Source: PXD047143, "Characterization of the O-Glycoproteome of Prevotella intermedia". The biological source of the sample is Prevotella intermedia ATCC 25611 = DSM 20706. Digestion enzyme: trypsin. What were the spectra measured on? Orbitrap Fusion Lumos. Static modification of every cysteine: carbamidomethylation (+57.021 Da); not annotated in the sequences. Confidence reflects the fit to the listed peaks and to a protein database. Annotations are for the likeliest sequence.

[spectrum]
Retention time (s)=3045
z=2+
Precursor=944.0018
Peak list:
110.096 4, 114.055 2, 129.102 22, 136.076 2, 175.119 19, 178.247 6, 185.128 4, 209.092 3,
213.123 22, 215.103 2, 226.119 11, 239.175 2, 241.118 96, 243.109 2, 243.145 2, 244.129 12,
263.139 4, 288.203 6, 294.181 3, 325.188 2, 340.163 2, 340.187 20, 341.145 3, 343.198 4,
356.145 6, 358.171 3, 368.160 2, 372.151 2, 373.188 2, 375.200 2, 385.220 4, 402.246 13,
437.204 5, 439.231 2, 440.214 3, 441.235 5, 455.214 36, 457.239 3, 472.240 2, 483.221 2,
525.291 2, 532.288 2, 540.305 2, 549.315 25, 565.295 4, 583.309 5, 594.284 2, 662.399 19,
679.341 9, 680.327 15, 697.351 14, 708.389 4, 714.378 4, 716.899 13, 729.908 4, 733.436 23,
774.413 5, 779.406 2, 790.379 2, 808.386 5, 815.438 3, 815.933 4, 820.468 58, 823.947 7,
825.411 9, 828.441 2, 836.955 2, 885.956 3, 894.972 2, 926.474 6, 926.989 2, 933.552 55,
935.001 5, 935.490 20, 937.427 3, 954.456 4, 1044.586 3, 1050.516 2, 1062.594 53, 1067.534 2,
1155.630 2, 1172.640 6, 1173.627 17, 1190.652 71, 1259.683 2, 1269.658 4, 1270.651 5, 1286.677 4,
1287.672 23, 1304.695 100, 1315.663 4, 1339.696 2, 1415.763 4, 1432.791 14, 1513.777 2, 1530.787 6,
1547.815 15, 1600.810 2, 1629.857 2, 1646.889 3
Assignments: 175.12: y1 | 185.13: AL internal | 213.12: a2 | 215.10: DV internal | 241.12: b2 | 243.11: NQ internal | 243.15: KN internal | 244.13: DK internal | 288.20: y2 | 340.19: b3 | 343.20: VDK internal | 358.17: DKN internal | 372.15: NQE internal | 375.20: LFN internal | 385.22: y3-NH3 | 402.25: y3 | 437.20: b4-H2O | 455.21: b4 | 457.24: VDKN internal | 532.29: y4-NH3 | 549.32: y4 | 565.30: b5-H2O | 583.31: b5 | 662.40: y5 | 679.34: b6-H2O | 680.33: b6-NH3 | 697.35: b6 | 708.39: y12-NH3++ | 716.90: y12++ | 733.44: y6 | 774.41: y13++ | 808.39: b7-NH3 | 815.44: y14-NH3++ | 815.93: y14-NH3++ 13C | 820.47: y7 | 823.95: y14++ | 825.41: b7 | 933.55: y8 | 935.00: parent-H2O++ | 935.49: parent-NH3++ | 937.43: b8-NH3 | 954.46: b8 | 1044.59: y9-H2O | 1050.52: b9-NH3 | 1062.59: y9 | 1067.53: b9 | 1172.64: y10-H2O | 1173.63: y10-NH3 | 1190.65: y10 | 1286.68: y11-H2O | 1287.67: y11-NH3 | 1304.70: y11 | 1415.76: y12-NH3 | 1432.79: y12 | 1530.79: y13-NH3 | 1547.82: y13 | 1629.86: y14-NH3 | 1646.89: y14
Possible peptides:
  (+26)-VDVDKNQELSALFNIR, probability 90%
Theoretical neutral mass: 1885.9898 Da
Intensity explained: 86%
Backbone bonds with an ion: 14 of 15
Taxon: Prevotella intermedia
Precursor neutral mass: 1885.989 Da
Residues the ladder does not order: V1-D2